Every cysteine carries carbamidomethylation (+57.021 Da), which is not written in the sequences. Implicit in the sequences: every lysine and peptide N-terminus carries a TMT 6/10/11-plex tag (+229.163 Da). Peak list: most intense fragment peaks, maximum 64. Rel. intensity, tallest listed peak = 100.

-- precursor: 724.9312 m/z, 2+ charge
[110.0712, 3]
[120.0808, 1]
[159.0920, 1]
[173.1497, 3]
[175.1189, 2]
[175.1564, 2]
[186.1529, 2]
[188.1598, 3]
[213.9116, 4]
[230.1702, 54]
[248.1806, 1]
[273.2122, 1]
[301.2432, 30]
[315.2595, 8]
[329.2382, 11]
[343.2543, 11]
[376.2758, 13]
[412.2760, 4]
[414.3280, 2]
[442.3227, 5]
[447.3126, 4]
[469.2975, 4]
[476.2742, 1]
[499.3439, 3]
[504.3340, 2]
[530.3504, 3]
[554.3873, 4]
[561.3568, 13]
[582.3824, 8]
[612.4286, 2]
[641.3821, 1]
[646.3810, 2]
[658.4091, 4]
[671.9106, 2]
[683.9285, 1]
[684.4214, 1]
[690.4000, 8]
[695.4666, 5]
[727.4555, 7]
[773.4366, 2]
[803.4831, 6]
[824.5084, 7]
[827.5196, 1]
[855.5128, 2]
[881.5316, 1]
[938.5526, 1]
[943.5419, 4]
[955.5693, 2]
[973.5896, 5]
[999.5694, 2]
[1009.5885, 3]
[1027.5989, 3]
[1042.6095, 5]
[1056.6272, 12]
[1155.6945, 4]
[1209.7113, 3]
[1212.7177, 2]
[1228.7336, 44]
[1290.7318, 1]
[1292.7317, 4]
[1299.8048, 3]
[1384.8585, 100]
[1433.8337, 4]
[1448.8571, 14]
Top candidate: VM(ox)GLIEGQK - 99%
PTMs: oxidation on M2
Molecular formula: C58[13C]8H115N13[15N]2O18S
Matched intensity: 43%
Bonds covered: 7 of 8
Protein: Aldehyde dehydrogenase, dimeric NADP-preferring (ALDH3A1, P30838)
Residues: 294-302
Protein's organism: Homo sapiens
Stretches of unproven order: G3-L4
Matched peaks:
376.28 y1 +K
504.33 y2 +Q
561.36 y3 +G
690.40 y4 +E
803.48 y5 +I
973.59 y7 +GL
329.24 b1 +V
476.27 b2 +M(ox)
646.38 b4 +GL
955.57 y7-H2O
1056.63 y8-CH4SO
412.28 b2-CH4SO
469.30 b3-CH4SO
582.38 b4-CH4SO
695.47 b5-CH4SO
824.51 b6-CH4SO
881.53 b7-CH4SO
1009.59 b8-CH4SO
301.24 a1
1448.86 p
230.17 cleaved tag

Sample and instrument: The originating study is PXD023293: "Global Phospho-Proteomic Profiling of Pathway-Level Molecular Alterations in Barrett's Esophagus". The analysed material came from Homo sapiens. Sample details: material: esophageal biopsy; multiplexed: Barrett's esophagus, paired adjacent normal and non-Barrett's control biopsies. The enzyme used for digestion was trypsin. Instrument | Q Exactive HF-X. Where isotope peaks gave a fragment's charge, it was converted to its singly charged m/z.